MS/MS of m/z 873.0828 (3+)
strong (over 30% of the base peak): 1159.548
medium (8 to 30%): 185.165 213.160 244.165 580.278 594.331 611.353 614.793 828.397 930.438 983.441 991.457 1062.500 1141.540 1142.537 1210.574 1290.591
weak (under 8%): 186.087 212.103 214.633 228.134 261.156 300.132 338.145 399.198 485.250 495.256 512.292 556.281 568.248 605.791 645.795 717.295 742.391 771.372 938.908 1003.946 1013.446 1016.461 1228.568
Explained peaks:
y2	261.16
y4	485.25
y5	556.28
y7	771.37
y8	828.40
y9	991.46
y10	1062.50
y11	1159.55
y11++	580.28
y12	1290.59
y12++	645.80
y19++	1003.95
b2	213.16
b6	611.35
b7	742.39
b9	930.44
b11	1141.54
b12	1228.57
y11-NH3	1142.54
b5-NH3	495.26
b6-NH3	594.33
b12-H2O	1210.57
a2	185.17
GQ internal	186.09
PN internal	212.10
GQN internal	300.13
GQNV internal	399.20
Candidate: VLGQNVMMGPNSVMPAYGSQASHNK
Certainty: near certain
Error: +0.7 ppm
Share of listed intensity explained: 81%
Bond coverage: 15 of 24
Species: Mus musculus
Order not shown by the fragments: V1-L2, G3-V6, M8-G9, P10-N11, S19-Q20, S22-H23, N24-K25

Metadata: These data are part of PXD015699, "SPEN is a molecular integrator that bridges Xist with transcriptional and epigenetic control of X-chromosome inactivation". The specimen is from Mus musculus. Conditions of this sample: material: nuclear extract; extract: GFP-trap immunoprecipitate. Proteolysis: trypsin. Data were collected with HCD fragmentation on Q Exactive HF-X.